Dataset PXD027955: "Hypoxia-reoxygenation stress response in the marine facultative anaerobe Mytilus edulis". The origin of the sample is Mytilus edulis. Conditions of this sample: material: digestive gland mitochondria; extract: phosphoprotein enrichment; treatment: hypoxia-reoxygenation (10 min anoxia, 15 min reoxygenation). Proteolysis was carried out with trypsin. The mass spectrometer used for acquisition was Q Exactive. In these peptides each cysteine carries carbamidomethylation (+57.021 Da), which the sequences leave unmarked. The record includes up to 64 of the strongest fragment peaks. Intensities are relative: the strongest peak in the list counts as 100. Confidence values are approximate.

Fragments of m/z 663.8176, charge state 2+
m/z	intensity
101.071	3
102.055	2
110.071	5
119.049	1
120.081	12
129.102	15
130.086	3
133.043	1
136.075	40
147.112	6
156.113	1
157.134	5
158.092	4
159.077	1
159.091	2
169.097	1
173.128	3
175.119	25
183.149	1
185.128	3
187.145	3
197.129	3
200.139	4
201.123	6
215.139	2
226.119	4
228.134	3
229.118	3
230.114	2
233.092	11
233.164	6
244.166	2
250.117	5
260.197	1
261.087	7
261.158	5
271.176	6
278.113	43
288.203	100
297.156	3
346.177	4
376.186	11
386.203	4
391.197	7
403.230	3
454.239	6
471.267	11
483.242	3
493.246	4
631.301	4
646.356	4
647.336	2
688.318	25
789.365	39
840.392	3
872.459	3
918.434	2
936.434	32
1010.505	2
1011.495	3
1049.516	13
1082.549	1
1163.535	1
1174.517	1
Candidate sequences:
* YNLFTGCPQAR - 0.99
Elemental formula: C58H87N17O17S
Calculated mass: 1325.6187 Da
Precursor mass error: +1.5 ppm
Bond coverage: 7 of 10
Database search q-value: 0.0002
Neutral mass: 1325.621 Da
Stretches of unproven order: Y1-N2, P8-A10
Labelled peaks: 101.07: imm Q; 120.08: imm F; 133.04: imm C(cam); 136.08: imm Y; 158.09: y(1)-NH3; 159.08: int(TG); 175.12: y(1); 200.14: int(NL-CO); 226.12: int(PQ); 228.13: int(NL); 233.16: int(LF-CO); 250.12: a(2); 261.09: b(2)-NH3; 261.16: int(LF); 278.11: b(2); 297.16: int(PQA); 391.20: b(3); 454.24: y(4)-NH3; 471.27: y(4); 631.30: y(5); 688.32: y(6); 789.37: y(7); 936.43: y(8); 1049.52: y(9)